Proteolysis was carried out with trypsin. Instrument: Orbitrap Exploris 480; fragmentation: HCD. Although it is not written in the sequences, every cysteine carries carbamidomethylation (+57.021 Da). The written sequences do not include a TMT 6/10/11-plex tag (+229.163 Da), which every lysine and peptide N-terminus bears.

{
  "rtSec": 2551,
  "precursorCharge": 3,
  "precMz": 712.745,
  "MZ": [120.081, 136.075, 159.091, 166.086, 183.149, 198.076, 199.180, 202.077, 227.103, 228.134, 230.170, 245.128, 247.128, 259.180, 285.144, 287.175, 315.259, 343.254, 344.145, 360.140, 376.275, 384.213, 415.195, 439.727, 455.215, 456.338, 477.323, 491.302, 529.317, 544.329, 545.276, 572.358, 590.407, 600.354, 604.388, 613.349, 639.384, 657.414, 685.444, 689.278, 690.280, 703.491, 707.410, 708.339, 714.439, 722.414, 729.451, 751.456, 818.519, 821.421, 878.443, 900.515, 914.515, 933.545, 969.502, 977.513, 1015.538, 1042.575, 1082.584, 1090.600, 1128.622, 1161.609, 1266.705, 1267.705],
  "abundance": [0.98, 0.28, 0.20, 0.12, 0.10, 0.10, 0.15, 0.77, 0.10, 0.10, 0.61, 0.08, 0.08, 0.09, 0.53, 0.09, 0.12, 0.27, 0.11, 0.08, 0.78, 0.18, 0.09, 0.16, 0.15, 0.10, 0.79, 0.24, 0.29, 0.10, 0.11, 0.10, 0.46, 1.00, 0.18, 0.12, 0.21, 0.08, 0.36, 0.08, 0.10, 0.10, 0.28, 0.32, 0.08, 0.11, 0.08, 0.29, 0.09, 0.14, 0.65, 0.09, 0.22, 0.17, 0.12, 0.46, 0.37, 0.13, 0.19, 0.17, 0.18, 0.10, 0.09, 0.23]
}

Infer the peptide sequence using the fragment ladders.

At charge 3+, a precursor m/z of 712.745 gives a neutral mass of 2135.213 Da.

The y series goes from the C-terminus, and its starting value is water plus a proton (19.018):
y1 376.275: +357.257 = K(+229.16)
y2 477.323: +101.048 = T
y3 590.407: +113.084 = L/I
y4 703.491: +113.084 = L/I
y5 818.519: +115.028 = D
y6 933.545: +115.026 = D
Between the last y ion and the whole peptide (MH+): 1202.68 = a stretch that the mass alone does not identify

b ladder (N-terminus first), start = proton (1.007):
b(n) 545.276: +544.269 = a gap that fits E + W, after taking off the terminal +229.16 (order open)
b(n) 708.339: +163.063 = Y
b(n) 821.421: +113.082 = L/I
b(n) 878.443: +57.022 = G
b(n) 977.513: +99.070 = V
b(n) 1090.600: +113.087 = L/I

Across the two ladders, b 1090.600 to the complement of y 933.545: 113.08 = L/I

Partial sequence: (544.269 Da)YLGVLLDDLLTK. Mass does not tell L from I, so L stands for either.

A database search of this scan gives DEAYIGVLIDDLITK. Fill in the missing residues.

544.269 Da is [+229.1629]-DEA, whose residues add up to 544.270.
The peptide's calculated mass is 2135.213 Da.

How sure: almost certain
Peak identities: [(376.275, "y(1) +K"), (477.323, "y(2) +T"), (590.407, "y(3) +I"), (703.491, "y(4) +L"), (818.519, "y(5) +D"), (933.545, "y(6) +D"), (545.276, "b(3) +DEA"), (708.339, "b(4) +Y"), (821.421, "b(5) +I"), (878.443, "b(6) +G"), (977.513, "b(7) +V"), (1090.600, "b(8) +L"), (344.145, "int(IDD)"), (136.075, "imm Y"), (230.170, "cleaved tag")]